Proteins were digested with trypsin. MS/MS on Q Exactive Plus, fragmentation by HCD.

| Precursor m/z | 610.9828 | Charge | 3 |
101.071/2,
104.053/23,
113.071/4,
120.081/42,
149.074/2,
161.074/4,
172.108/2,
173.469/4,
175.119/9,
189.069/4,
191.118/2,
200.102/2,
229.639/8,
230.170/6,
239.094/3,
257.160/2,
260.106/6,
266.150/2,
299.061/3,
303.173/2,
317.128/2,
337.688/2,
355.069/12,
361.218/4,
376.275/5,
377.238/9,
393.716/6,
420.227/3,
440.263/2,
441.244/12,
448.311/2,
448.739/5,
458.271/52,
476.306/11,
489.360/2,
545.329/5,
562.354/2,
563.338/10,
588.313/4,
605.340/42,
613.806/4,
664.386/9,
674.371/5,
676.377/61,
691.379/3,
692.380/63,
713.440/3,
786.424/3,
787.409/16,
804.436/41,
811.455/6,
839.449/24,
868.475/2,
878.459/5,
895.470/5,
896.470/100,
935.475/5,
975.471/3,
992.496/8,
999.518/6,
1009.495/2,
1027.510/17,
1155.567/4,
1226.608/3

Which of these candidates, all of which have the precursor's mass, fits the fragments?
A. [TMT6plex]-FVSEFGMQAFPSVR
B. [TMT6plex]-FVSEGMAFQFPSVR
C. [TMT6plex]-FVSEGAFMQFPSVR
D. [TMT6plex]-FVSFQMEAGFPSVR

A fits best. Series b and y, matched ions: 19 for A, 11 for B, 11 for C and 10 for D.

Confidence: 0.99
Identified fragments:
175.119 → y1 +R
361.218 → y3 +SV
458.271 → y4 +P
229.639 → y4 2+
605.340 → y5 +F
303.173 → y5 2+
676.377 → y6 +A
804.436 → y7 +Q
935.475 → y8 +M
992.496 → y9 +G
377.238 → b1 +[TMT6plex]-F
476.306 → b2 +V
563.338 → b3 +S
692.380 → b4 +E
839.449 → b5 +F
896.470 → b6 +G
1027.510 → b7 +M
1155.567 → b8 +Q
1226.608 → b9 +A
257.160 → y2-NH3
172.108 → y3-H2O 2+
440.263 → y4-H2O
441.244 → y4-NH3
588.313 → y5-NH3
786.424 → y7-H2O
787.409 → y7-NH3
393.716 → y7-H2O 2+
975.471 → y9-NH3
545.329 → b3-H2O
674.371 → b4-H2O
878.459 → b6-H2O
1009.495 → b7-H2O
448.311 → a2
664.386 → a4
811.455 → a5
868.475 → a6
999.518 → a7
161.074 → int. GM-CO
189.069 → int. GM
200.102 → int. QA
260.106 → int. MQ
317.128 → int. GMQ
101.071 → immonium Q
104.053 → immonium M
120.081 → immonium F
230.170 → whole tag